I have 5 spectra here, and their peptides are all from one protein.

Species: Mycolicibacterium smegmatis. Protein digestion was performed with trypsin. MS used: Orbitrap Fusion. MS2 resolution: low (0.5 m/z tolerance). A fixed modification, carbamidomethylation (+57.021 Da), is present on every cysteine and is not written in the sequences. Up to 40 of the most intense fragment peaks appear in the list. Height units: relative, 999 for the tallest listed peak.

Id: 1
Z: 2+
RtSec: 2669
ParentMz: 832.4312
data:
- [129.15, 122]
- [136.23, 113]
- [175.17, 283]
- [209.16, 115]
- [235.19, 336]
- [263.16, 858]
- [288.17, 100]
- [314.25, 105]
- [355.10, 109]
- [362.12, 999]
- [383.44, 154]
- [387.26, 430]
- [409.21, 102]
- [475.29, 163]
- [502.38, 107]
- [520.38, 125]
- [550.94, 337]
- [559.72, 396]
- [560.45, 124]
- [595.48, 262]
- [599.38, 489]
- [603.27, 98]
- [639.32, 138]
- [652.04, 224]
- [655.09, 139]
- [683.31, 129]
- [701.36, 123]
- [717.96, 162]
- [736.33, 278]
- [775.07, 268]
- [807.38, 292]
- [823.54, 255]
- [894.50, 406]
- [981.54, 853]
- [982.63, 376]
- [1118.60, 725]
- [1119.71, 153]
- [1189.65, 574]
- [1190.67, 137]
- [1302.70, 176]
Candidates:
* DFVLAHSSAHPDVLR 0.99
Ions assigned: 175.17 y1+; 235.19 a2+; 263.16 b2+; 288.17 y2+; 362.12 b3+; 387.26 y3+; 475.29 b4+; 502.38 y4+; 550.94 y10-H2O++; 559.72 y10++; 595.48 y11++; 599.38 y5+; 639.32 b12++; 652.04 y12++; 683.31 b6+; 701.36 y13++; 736.33 y6+; 775.07 y14++; 807.38 y7+; 823.54 parent-H2O++; 894.50 y8+; 981.54 y9+; 982.63 y9+ iso1; 1118.60 y10+; 1119.71 y10+ iso1; 1189.65 y11+; 1190.67 y11+ iso1; 1302.70 y12+

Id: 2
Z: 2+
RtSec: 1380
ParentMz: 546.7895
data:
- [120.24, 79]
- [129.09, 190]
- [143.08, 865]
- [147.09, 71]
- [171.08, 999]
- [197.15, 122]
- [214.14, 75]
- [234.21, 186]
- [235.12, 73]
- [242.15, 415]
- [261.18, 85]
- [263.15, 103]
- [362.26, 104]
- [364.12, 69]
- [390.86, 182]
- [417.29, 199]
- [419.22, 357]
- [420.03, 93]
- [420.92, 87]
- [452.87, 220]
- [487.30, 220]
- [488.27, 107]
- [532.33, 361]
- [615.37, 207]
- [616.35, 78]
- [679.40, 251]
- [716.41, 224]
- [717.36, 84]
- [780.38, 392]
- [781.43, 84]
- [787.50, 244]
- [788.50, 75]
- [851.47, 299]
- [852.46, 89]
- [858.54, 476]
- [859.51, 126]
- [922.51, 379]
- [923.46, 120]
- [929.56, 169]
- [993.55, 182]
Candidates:
* VAAATM(+15.99)LGQSK 0.99
Ions assigned: 129.09 y1-H2O+; 143.08 a2+; 147.09 y1+; 171.08 b2+; 214.14 a3+; 234.21 y2+; 242.15 b3+; 362.26 y3+; 390.86 y7++; 417.29 y8-H2O++; 419.22 y4+; 420.03 y4+ iso1; 452.87 y9-H2O++; 532.33 y5+; 679.40 y6+; 780.38 y7+; 781.43 y7+ iso1; 851.47 y8+; 852.46 y8+ iso1; 859.51 b9+; 922.51 y9+; 923.46 y9+ iso1; 929.56 b10-NH3+; 993.55 y10+

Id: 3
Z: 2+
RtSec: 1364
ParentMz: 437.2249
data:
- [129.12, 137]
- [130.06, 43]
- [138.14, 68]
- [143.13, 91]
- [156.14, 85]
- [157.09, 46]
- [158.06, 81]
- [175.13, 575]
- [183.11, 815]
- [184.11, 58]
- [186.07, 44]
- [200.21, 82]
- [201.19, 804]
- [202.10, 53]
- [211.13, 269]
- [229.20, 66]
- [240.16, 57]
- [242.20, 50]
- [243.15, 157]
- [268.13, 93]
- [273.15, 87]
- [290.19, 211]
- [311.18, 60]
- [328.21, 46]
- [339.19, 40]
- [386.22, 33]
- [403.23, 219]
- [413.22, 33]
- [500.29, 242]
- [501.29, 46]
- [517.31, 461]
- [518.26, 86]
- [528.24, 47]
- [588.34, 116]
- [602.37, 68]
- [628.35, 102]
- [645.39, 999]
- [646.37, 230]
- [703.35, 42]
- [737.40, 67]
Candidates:
* EVGANIDR 0.99
Ions assigned: 158.06 y1-NH3+; 175.13 y1+; 201.19 a2+; 211.13 b2-H2O+; 229.20 b2+; 268.13 b3-H2O+; 273.15 y2-NH3+; 290.19 y2+; 339.19 b4-H2O+; 386.22 y3-NH3+; 403.23 y3+; 500.29 y4-NH3+; 501.29 y4-NH3+ iso1; 517.31 y4+; 518.26 y4+ iso1; 588.34 y5+; 628.35 y6-NH3+; 645.39 y6+; 646.37 y6+ iso1

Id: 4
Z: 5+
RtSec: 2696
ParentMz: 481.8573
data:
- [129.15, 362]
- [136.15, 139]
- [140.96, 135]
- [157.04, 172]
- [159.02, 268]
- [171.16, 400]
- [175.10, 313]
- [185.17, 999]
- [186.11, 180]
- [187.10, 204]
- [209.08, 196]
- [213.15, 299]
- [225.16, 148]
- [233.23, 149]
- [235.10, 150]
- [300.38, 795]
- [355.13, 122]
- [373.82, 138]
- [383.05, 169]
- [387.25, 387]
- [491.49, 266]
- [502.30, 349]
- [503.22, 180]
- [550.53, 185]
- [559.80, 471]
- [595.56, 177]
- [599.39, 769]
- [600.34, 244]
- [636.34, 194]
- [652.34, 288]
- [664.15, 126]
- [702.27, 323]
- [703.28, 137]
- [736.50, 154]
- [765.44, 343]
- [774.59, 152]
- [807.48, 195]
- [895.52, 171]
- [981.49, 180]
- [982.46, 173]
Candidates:
* LVGETGGKDFVLAHSSAHPDVLR 0.99
Ions assigned: 157.04 y1-H2O+; 175.10 y1+; 185.17 a2+; 213.15 b2+; 300.38 y5++; 387.25 y3+; 491.49 y9++; 502.30 y4+; 559.80 y10++; 595.56 y11++; 599.39 y5+; 600.34 y5+ iso1; 652.34 y12++; 736.50 y6+; 807.48 y7+; 981.49 y9+

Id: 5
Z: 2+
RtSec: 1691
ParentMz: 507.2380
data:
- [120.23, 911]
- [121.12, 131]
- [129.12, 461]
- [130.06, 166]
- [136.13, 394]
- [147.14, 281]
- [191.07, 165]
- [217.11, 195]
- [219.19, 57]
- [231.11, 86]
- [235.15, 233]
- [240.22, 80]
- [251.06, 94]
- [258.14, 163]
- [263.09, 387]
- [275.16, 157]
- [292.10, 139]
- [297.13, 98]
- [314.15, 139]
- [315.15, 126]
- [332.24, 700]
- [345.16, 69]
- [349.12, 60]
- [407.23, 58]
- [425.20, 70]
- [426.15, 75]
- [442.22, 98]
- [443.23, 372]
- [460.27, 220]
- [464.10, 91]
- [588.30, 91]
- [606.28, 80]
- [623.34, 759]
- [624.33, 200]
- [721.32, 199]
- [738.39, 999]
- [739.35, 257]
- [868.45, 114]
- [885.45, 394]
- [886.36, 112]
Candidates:
* GAFDYQGQK 0.99
Ions assigned: 120.23 immonium F; 129.12 b2+; 136.13 immonium Y; 147.14 y1+; 258.14 b3-H2O+ or y2-NH3+; 275.16 y2+; 314.15 y3-H2O+; 332.24 y3+; 443.23 y7++; 460.27 y4+; 606.28 y5-NH3+; 623.34 y5+; 624.33 y5+ iso1; 721.32 b7-H2O+ or y6-NH3+; 738.39 y6+; 739.35 b7+; 868.45 y7-NH3+; 885.45 y7+; 886.36 y7+ iso1

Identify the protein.
L-glutamate gamma-semialdehyde dehydrogenase (rocA, I7GET1).

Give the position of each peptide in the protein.
VAAATMLGQSK (122-132), EVGANIDR (276-283), LVGETGGKDFVLAHSSAHPDVLR (290-312), DFVLAHSSAHPDVLR (298-312), GAFDYQGQK (318-326).

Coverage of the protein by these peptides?
51/542 residues (9%).